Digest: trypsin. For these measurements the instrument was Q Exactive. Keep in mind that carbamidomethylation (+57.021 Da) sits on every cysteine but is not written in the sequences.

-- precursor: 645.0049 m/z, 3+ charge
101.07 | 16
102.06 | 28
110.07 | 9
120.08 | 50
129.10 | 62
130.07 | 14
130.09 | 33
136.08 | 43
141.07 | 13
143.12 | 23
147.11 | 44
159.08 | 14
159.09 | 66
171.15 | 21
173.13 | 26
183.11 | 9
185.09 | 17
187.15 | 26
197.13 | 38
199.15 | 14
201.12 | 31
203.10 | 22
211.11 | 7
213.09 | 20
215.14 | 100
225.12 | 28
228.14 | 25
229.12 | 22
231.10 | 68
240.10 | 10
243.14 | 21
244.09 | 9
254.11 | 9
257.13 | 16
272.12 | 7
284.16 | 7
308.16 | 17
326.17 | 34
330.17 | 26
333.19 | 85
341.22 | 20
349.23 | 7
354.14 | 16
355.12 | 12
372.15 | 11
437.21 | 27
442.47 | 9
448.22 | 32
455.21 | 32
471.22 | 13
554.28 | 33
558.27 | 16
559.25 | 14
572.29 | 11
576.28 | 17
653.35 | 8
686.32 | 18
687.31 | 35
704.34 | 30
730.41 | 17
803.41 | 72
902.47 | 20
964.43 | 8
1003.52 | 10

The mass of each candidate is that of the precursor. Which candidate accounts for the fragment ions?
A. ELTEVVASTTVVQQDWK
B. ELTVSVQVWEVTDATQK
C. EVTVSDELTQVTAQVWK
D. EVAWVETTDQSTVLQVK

A, ELTEVVASTTVVQQDWK. Compare the matched b and y ions: 10 for A, 3 for B, 5 for C and 3 for D.

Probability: 99%
Peak identities: 215.14 [a2] | 333.19 [y2] | 803.41 [y6] | 231.10 [int. TE] | 159.09 [immonium W] | 129.10 [y1-18] | 147.11 [y1] | 687.31 [y5-17] | 326.17 [b3-18] | 554.28 [b5-18] | 130.09 [y1-17] | 448.22 [y3] | 455.21 [b4-18] | 201.12 [int. TV] | 704.34 [y5] | 102.06 [a1] | 225.12 [b2-18] | 330.17 [int. TEV] | 173.13 [int. TV-28] | 228.14 [int. VQ] | 203.10 [int. TT] | 229.12 [int. EV] | 243.14 [b2] | 171.15 [int. VV-28] | 902.47 [y7] | 213.09 [int. TE-18] | 686.32 [y5-18] | 185.09 [int. TT-18] | 576.28 [y4] | 257.13 [int. QQ] | 558.27 [y4-18] | 101.07 [immonium Q] | 559.25 [y4-17] | 199.15 [int. VV] | 159.08 [int. AS] | 141.07 [int. AS-18] | 471.22 [int. VQQD] | 372.15 [int. QQD] | 572.29 [b5] | 1003.52 [y8] | 183.11 [int. TV-18] | 244.09 [int. QD] | 653.35 [b6-18] | 211.11 [int. EV-18]